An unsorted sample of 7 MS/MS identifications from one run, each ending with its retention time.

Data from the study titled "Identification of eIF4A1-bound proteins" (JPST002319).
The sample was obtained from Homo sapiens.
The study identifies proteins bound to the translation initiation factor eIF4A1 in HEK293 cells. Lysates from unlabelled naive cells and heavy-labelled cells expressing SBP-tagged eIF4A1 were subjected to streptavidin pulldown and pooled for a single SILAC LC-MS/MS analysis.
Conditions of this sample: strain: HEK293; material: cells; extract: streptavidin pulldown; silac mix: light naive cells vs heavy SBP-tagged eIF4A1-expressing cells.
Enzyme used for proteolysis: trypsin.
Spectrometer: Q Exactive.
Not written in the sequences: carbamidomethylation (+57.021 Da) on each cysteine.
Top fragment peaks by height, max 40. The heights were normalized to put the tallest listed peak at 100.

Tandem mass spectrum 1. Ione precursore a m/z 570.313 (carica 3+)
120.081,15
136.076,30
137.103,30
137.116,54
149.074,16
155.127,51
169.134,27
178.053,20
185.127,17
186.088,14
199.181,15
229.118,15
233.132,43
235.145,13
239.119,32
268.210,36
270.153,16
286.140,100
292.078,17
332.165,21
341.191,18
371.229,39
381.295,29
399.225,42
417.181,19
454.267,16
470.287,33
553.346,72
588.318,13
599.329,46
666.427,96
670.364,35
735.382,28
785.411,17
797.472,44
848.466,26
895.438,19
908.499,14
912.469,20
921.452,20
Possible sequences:
* K(+8.01)AYVEANQMLGDLIK(+8.01), probability 99%
Peak assignments:
- immonium Y, 136.08
- y1-H2O, 137.12
- y1, 155.13
- int. AN, 186.09
- int. VE, 229.12
- y2, 268.21
- int. LGD, 286.14
- y3, 381.30
- int. LGDL, 399.23
- int. MLGD, 417.18
- y8-H2O++, 454.27
- b4, 470.29
- y5, 553.35
- b5, 599.33
- y6, 666.43
- b6, 670.36
- y7, 797.47
- b8-NH3, 895.44
- y8-NH3, 908.50
- b8, 912.47
Recorded at 72.6 min

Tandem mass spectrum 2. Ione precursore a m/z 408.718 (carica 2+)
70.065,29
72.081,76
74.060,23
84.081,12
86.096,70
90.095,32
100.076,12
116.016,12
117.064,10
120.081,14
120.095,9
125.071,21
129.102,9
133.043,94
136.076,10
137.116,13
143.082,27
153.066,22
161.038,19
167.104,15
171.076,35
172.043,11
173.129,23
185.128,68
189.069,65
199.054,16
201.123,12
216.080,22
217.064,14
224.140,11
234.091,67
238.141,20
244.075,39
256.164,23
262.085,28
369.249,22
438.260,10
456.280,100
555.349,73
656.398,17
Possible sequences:
* CTVSLAR(+10.01), probability 99%
Peak assignments:
- immonium V, 72.08
- immonium T, 74.06
- immonium L/I, 86.10
- a1, 133.04
- int. TV-CO, 173.13
- y1, 185.13
- int. TV, 201.12
- a2, 234.09
- b2-H2O, 244.08
- y2, 256.16
- b2, 262.09
- y3, 369.25
- y4, 456.28
- y5, 555.35
- y6, 656.40
Recorded at 34.2 min

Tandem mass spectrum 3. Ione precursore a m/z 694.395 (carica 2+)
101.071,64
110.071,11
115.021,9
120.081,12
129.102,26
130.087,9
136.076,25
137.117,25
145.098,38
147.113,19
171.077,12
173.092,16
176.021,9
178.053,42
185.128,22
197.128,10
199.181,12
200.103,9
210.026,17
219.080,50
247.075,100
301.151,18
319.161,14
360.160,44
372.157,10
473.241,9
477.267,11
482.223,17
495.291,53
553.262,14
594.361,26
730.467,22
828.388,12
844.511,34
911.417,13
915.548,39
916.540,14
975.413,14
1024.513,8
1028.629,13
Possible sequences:
* DMLLANK(+8.01)VPAAAR(+10.01), probability 99%
Peak assignments:
- y1, 185.13
- int. VP, 197.13
- a2, 219.08
- b2, 247.08
- b3, 360.16
- b4, 473.24
- y5, 495.29
- y6, 594.36
- y7, 730.47
- y8, 844.51
- y9, 915.55
- y10, 1028.63
Recorded at 54.4 min

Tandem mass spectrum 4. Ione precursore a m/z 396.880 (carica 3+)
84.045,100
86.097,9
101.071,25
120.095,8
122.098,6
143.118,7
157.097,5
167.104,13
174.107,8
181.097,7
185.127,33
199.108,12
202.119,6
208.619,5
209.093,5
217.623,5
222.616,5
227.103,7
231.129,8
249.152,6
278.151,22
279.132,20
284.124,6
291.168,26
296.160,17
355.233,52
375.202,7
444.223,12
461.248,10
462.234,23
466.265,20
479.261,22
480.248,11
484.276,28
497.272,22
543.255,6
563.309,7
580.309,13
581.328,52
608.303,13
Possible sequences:
* ER(+10.01)PSQPEGLR(+10.01), probability 99%
Peak assignments:
- immonium E-H2O, 84.05
- immonium L/I, 86.10
- immonium Q, 101.07
- y1, 185.13
- int. PE-CO, 199.11
- int. PE-H2O, 209.09
- int. PE, 227.10
- b2-H2O, 278.15
- b2-NH3, 279.13
- int. PEG, 284.12
- y5++, 291.17
- b2, 296.16
- y3, 355.23
- b3-H2O, 375.20
- b4-H2O, 462.23
- y4-H2O, 466.27
- int. R(+10.01)PSQ, 479.26
- b4, 480.25
- y4, 484.28
- a5, 580.31
- y5, 581.33
- b5, 608.30
Recorded at 28.7 min

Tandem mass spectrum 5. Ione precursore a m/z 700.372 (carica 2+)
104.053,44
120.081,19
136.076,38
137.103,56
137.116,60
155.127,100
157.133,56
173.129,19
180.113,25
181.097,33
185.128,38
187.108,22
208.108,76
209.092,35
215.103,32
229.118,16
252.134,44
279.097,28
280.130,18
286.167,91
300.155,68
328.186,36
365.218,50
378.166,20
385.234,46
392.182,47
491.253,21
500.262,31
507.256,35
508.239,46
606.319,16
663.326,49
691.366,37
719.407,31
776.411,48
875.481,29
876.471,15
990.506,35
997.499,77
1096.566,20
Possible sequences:
* QPALDVLYDVMK(+8.01), probability 99%
Peak assignments:
- immonium M, 104.05
- immonium Y, 136.08
- y1-H2O, 137.12
- y1, 155.13
- int. AL-CO, 157.13
- int. AL, 185.13
- int. DV-CO, 187.11
- b2-H2O, 208.11
- b2-NH3, 209.09
- int. DV, 215.10
- int. LD, 229.12
- int. YD, 279.10
- b3-NH3, 280.13
- y2, 286.17
- int. ALD, 300.16
- int. LDV, 328.19
- int. YDV, 378.17
- y3, 385.23
- int. LYD, 392.18
- int. DVLY, 491.25
- y4, 500.26
- b5-H2O, 507.26
- b5-NH3, 508.24
- b6-H2O, 606.32
- y5, 663.33
- p-H2O++, 691.37
- b7-H2O, 719.41
- y6, 776.41
- y7, 875.48
- y8, 990.51
- b9-H2O, 997.50
- b10-H2O, 1096.57
Recorded at 88.0 min

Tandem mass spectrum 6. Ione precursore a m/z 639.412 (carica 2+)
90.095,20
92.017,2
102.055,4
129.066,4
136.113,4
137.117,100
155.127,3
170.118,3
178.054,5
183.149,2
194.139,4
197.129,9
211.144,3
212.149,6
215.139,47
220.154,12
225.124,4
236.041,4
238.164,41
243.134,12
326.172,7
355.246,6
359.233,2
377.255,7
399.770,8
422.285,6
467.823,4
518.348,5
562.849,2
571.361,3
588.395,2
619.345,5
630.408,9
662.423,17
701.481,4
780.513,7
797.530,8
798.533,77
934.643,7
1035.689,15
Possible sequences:
* EITK(+8.01)PLR(+10.01)PLGK(+8.01), probability 99%
Peak assignments:
- a1, 102.06
- y1-H2O, 137.12
- y1, 155.13
- int. PL-CO, 183.15
- y2-H2O, 194.14
- int. PL, 211.14
- y2, 212.15
- a2, 215.14
- int. TK(+8.01)-H2O, 220.15
- b2-H2O, 225.12
- int. TK(+8.01), 238.16
- b2, 243.13
- b3-H2O, 326.17
- int. PLR(+10.01), 377.26
- y7++, 399.77
- y4, 422.29
- y8++, 467.82
- y9++, 518.35
- y5, 588.40
- p-H2O++, 630.41
- y6, 701.48
- y7, 798.53
- y8, 934.64
- y9, 1035.69
Recorded at 38.0 min

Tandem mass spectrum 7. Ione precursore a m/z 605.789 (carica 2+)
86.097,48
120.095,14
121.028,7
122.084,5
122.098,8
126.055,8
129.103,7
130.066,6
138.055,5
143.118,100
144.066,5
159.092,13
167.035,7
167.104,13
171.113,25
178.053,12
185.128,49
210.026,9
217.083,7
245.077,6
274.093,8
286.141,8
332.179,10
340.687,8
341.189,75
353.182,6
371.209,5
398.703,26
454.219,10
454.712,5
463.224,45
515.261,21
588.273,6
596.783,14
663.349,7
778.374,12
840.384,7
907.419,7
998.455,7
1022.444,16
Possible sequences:
* GLDEDR(+10.01)GSWR(+10.01), probability 99%
Peak assignments:
- immonium L/I, 86.10
- a2, 143.12
- immonium W, 159.09
- b2, 171.11
- y1, 185.13
- int. DE-CO, 217.08
- int. DE, 245.08
- b3, 286.14
- y5++, 341.19
- y2, 371.21
- y6++, 398.70
- y7-H2O++, 454.22
- y7-NH3++, 454.71
- y7++, 463.22
- y4, 515.26
- p-H2O++, 596.78
Recorded at 38.0 min